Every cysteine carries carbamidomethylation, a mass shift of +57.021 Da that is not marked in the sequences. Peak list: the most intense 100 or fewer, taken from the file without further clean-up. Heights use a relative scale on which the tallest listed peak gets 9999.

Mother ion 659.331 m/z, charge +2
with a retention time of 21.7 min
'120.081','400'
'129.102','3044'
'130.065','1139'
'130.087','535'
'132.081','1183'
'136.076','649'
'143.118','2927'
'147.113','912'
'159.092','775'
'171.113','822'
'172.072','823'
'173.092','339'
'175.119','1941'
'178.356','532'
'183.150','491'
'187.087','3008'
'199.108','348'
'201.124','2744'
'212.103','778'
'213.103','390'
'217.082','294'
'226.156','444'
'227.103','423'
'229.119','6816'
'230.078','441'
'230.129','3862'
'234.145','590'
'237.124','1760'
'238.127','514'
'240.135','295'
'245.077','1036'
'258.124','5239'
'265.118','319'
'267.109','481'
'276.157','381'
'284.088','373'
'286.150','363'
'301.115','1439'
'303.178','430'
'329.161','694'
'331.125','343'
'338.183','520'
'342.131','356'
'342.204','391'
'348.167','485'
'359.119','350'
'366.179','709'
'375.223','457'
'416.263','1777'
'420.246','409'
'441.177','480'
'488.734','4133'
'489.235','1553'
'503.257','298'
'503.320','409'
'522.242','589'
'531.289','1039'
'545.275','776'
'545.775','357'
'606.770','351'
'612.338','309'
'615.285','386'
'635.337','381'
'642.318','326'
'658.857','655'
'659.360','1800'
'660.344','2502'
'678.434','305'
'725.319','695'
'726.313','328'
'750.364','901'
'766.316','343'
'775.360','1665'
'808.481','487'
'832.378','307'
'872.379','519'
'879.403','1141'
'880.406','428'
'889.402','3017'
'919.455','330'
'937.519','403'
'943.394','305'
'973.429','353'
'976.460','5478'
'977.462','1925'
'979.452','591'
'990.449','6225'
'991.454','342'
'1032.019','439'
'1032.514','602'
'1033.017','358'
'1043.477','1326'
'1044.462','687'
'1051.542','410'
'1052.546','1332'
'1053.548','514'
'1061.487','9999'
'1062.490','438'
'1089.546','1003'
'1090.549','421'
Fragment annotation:
| m/z | ion |
|---|---|
| 129.102 | y1-H2O |
| 130.087 | y1-NH3 |
| 147.113 | y1 |
| 201.124 | a2 |
| 229.119 | b2 |
| 234.145 | y2 |
| 331.125 | DNT internal |
| 342.131 | PED internal |
| 342.204 | b3 |
| 359.119 | EDN internal |
| 420.246 | y4 |
| 488.734 | y9^2 |
| 489.235 | y9^2+i |
| 545.275 | y10^2 |
| 545.775 | y10^2+i |
| 635.337 | y6 |
| 750.364 | y7 |
| 879.403 | y8 |
| 880.406 | y8+i |
| 976.460 | y9 |
| 977.462 | y9+i |
| 1089.546 | y10 |
| 1090.549 | y10+i |
Proposed sequence: VELPEDNTSVSK
Certainty: secure, 99%
Formula: C55H92N14O23
Calculated monoisotopic mass: 1316.6460 Da
Share of listed intensity explained: 30%

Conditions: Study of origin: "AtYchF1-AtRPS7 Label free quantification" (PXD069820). Sample organism: Arabidopsis thaliana. Recorded for this sample: material: whole seedlings; time: 11 days old. The enzyme used for digestion was trypsin. Instrument: Orbitrap Fusion Lumos; fragmentation: HCD.